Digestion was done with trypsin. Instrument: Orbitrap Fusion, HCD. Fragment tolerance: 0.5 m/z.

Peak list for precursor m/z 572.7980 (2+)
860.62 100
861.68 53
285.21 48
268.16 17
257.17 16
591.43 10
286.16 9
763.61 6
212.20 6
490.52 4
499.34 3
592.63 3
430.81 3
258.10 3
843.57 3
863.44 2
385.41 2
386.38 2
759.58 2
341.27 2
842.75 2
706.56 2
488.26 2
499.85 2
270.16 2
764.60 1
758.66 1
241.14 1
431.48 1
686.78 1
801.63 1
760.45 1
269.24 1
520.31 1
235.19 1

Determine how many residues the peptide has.
Its length is 10 residues.

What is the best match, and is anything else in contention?
FHPGDAFVVR
Assignment confidence: high, 99%

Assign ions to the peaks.
860.62 y8; 861.68 y8 13C; 285.21 b2; 268.16 b2-NH3; 257.17 a2; 591.43 y5; 763.61 y7; 490.52 y9-H2O++; 499.34 y9++; 430.81 y8++; 764.60 y7 13C

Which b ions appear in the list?
b2.

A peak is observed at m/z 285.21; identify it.
The identity of the m/z 285.21 peak is b2: the first 2 residues (FH), charge 1+.

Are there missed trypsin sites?
No missed cleavages.